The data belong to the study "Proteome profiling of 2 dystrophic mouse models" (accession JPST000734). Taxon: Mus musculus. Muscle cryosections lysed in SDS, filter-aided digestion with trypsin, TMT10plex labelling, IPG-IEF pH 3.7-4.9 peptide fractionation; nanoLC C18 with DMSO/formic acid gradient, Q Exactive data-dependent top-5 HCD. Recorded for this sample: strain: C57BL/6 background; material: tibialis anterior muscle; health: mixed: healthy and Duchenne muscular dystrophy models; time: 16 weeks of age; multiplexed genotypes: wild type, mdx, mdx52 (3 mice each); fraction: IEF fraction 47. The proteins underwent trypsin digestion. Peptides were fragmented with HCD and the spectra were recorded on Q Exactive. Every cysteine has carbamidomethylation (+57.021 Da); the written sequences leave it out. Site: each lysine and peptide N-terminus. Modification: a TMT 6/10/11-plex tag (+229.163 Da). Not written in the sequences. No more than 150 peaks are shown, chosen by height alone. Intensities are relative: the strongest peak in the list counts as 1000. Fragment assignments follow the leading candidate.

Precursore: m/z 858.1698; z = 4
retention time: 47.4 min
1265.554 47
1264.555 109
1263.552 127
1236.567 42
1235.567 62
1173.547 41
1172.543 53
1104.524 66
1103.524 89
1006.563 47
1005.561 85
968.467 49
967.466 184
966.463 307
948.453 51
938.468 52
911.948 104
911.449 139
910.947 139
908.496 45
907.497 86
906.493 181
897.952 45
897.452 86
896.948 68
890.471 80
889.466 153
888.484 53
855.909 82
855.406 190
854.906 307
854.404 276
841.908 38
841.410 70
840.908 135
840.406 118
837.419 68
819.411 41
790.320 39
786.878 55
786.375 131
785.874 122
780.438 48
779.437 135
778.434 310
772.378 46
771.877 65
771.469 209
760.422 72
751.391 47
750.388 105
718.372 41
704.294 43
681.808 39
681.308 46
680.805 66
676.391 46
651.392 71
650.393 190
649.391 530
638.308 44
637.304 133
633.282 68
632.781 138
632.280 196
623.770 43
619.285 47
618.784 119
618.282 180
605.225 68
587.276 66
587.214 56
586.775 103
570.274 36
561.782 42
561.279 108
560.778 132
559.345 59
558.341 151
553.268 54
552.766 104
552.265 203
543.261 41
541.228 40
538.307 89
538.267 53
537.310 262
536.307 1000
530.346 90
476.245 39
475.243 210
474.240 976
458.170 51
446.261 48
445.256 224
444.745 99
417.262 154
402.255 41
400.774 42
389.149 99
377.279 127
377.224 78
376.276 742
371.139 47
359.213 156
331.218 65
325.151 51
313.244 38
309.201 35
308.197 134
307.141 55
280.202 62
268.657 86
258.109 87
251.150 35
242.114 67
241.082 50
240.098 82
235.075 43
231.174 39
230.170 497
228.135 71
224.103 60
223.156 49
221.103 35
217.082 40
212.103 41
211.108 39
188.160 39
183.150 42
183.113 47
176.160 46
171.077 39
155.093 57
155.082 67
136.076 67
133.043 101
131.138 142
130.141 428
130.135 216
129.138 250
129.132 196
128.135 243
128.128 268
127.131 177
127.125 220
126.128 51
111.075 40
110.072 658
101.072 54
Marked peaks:
101.072,immonium Q
110.072,immonium H
111.075,immonium H 13C
126.128,reporter
127.125,reporter
127.131,reporter
128.128,reporter
128.135,reporter
129.132,reporter
129.138,reporter
130.135,reporter
130.141,reporter
131.138,reporter
133.043,immonium C(cam)
136.076,immonium Y
171.077,int(P[Oxidation]G)
217.082,int(SE)
223.156,int(LH-CO)
228.135,int(VQ)
230.170,cleaved tag
231.174,cleaved tag 13C
240.098,int(QE-H2O)
251.150,int(LH)
258.109,int(QE)
268.657,y2++
308.197,int(PPL)
309.201,int(PPL) 13C
331.218,a1
359.213,b1
376.276,y1
377.279,y1 13C
389.149,int(P[Oxidation]GSM)
444.745,y5-H2O++
445.256,int(PPLH)
446.261,int(PPLH) 13C
474.240,b2
475.243,b2 13C
476.245,b2 13C2
536.307,y2
537.310,y2 13C
543.261,b7-H2O++
552.265,b7++
552.766,b7++ 13C
553.268,b7++ 13C2
558.341,int(PPLHI)
559.345,int(PPLHI) 13C
605.225,int(P[Oxidation]GSMSE)
623.770,b8-NH3++
632.280,b8++
632.781,b8++ 13C
633.282,b8++ 13C2
637.304,b3
638.308,b3 13C
649.391,y3
650.393,y3 13C
651.392,y3 13C2
680.805,b9++
681.308,b9++ 13C
681.808,b9++ 13C2
750.388,b4
751.391,b4 13C
760.422,y4-H2O
778.434,y4
779.437,y4 13C
780.438,y4 13C2
785.874,b11++
786.375,b11++ 13C
786.878,b11++ 13C2
819.411,b5-H2O
837.419,b5
854.404,b12++
854.906,b12++ 13C
855.406,b12++ 13C2
855.909,b12++ 13C3
888.484,y5-H2O
889.466,y5-NH3
890.471,y5-NH3 13C
906.493,y5
907.497,y5 13C
908.496,y5 13C2
910.947,b13++
911.449,b13++ 13C
911.948,b13++ 13C2
938.468,a6
948.453,b6-H2O
966.463,b6
967.466,b6 13C
968.467,b6 13C2
1005.561,y6
1006.563,y6 13C
1103.524,b7
1104.524,b7 13C
1263.552,b8
1264.555,b8 13C
1265.554,b8 13C2
Sequences that fit:
#1 EN[Deamidated]YLSEHCPPLHIP[Oxidation]GSMSEVQELCK | likely
#2 EN[Deamidated]YLSEHCPPLHIPGSM[Oxidation]SEVQELCK | long shot
Protein match: Troponin I, fast skeletal muscle (Tnni2, P13412)
Protein positions: 42-66
Organism: Mus musculus
Observed mass: 3428.650 Da